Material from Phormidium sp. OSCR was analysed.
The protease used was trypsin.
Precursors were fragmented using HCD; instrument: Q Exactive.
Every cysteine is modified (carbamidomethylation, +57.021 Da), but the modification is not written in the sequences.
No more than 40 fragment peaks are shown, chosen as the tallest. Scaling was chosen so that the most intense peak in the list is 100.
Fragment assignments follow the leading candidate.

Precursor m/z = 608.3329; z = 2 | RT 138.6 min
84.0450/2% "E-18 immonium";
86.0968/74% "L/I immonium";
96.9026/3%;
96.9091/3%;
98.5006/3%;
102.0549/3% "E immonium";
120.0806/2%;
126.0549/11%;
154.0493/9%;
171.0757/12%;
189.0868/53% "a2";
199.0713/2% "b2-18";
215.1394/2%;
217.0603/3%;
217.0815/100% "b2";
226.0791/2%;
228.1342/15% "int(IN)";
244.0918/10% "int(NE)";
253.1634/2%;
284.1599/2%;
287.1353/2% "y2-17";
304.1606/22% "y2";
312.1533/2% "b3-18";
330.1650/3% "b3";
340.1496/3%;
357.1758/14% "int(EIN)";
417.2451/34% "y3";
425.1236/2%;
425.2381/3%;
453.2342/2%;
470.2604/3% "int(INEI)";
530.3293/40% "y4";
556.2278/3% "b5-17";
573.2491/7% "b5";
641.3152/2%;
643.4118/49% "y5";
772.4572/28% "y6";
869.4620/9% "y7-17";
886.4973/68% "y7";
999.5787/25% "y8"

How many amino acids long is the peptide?
Number of residues: 10.

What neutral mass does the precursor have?
That works out to 1214.651 Da: (m/z − 1.00728) × 2.

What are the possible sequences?
SEINEILLRE
Assignment confidence: very strong

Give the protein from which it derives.
Paraslipin (NIES30_17270, A0A1U7J2Y4, Phormidium tenue), residues 136 to 145.